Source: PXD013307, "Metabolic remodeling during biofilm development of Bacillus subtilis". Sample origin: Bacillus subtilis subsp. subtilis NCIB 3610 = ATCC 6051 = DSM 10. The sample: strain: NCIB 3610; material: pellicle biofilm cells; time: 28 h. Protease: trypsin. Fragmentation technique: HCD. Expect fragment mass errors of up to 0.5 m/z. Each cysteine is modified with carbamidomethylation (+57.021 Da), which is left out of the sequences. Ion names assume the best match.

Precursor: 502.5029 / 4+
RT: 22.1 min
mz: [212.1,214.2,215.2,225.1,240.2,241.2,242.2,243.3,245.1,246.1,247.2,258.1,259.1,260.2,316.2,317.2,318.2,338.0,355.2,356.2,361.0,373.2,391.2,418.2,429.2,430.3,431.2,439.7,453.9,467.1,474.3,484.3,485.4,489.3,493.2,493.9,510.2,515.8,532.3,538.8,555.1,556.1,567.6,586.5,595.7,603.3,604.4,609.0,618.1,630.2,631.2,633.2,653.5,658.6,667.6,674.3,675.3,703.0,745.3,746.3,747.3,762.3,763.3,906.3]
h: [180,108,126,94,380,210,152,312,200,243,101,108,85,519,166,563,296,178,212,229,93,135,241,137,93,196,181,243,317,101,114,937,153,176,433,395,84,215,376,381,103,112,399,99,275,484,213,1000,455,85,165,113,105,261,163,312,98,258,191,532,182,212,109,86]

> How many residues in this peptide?
Peptide length = 21 residues.

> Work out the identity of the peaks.
258.1 = b3+, 260.2 = y2+, 418.2 = y4+, 453.9 = b9++, 474.3 = b5+, 532.3 = y5+, 538.8 = b11++, 567.6 = b12++, 603.3 = y6+, 604.4 = y6+ iso1, 609.0 = b13-H2O++, 618.1 = b13++, 674.3 = y7+, 675.3 = y7+ iso1, 703.0 = b15++, 906.3 = b9+

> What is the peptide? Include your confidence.
GEATDHGTHVAGTVAANGTIK, almost certain

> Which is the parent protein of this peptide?
Minor extracellular protease Vpr (vpr, P29141), residues 228 to 248.

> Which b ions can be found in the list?
b3, b5, b9, b11, b12, b13 and b15.

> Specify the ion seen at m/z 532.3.
m/z 532.3 corresponds to y5+, i.e. the last 5 residues (NGTIK), charge 1+.